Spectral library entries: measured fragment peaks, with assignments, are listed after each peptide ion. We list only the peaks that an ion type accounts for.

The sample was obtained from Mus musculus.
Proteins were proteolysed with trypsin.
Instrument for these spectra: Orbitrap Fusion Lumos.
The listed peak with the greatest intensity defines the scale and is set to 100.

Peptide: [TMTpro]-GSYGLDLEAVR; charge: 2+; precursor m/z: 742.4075
(136.08,14) imm. Y
(158.09,16) y1-17
(175.12,65) y1
(305.21,38) cleaved tag
(314.17,9) internal LEA
(345.22,39) y3
(449.27,12) b2
(587.35,100) y5
(669.35,24) b4
(702.38,8) y6
(897.46,38) b6
ID confidence: very strong, 99%

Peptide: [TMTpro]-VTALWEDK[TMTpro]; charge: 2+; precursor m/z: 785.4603
(159.09,30) imm. W
(305.21,100) cleaved tag
(376.29,57) a1
(404.28,94) b1
(451.32,83) y1
(505.33,60) b2
(548.37,19) a3
(558.36,21) b3-18
(566.35,34) y2
(576.37,97) b3
(661.46,16) a4
(689.45,63) b4
(695.39,35) y3
(875.53,21) b5
(881.47,24) y4
(994.55,20) y5
(1119.60,17) b7
ID confidence: very strong, 99%